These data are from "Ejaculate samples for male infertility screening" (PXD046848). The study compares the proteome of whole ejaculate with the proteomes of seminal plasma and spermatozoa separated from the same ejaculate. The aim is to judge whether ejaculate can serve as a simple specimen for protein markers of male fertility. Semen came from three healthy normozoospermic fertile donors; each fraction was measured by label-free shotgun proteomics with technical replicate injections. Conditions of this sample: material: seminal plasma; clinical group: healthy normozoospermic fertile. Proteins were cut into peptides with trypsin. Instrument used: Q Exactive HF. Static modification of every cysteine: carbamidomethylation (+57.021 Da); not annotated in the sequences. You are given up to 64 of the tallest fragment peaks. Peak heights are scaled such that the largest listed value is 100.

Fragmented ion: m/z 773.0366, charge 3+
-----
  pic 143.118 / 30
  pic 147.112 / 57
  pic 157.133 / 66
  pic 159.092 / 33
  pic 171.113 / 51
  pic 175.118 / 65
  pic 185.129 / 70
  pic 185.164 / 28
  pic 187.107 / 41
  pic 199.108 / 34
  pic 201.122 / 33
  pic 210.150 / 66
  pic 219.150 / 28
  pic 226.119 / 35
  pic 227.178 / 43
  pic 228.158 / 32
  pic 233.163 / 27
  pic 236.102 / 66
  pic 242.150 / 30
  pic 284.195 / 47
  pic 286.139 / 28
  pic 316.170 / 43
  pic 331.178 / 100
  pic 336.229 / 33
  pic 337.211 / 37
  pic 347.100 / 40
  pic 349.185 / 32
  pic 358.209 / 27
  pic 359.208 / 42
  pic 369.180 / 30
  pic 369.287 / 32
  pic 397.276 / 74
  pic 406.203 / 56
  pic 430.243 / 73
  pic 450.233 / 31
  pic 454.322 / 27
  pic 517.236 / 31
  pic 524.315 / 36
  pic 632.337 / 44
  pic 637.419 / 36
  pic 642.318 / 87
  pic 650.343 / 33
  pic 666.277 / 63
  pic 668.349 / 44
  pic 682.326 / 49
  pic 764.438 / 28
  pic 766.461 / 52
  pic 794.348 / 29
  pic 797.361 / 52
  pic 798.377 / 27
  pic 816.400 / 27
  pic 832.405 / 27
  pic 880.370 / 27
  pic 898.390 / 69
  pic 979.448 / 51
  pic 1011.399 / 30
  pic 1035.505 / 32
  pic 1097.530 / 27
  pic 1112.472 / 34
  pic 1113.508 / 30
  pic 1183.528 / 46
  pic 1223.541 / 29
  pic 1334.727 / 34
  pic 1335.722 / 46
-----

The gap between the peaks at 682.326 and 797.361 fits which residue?
Gap: 115.035 | Match: aspartate (D) | Residue mass: 115.027

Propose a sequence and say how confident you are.
ALMLCEGLFVADVTDFEGW(ox)K (prob. 0.90)

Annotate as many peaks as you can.
147.112 = y1; 157.133 = a2; 159.092 = imm W; 185.129 = b2; 286.139 = VAD internal; 316.170 = b3; 331.178 = y2-H2O; 347.100 = CEG internal; 349.185 = y2; 406.203 = y3; 517.236 = y4-H2O; 682.326 = y5; 797.361 = y6; 880.370 = y7-H2O; 898.390 = y7; 979.448 = y8-H2O; 1035.505 = b9; 1112.472 = y9; 1183.528 = y10

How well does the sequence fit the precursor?
Theory gives m/z 773.0342; the error is then +3.2 ppm.

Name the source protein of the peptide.
Galectin-3-binding protein (LGALS3BP, Q08380), residues 522 to 541.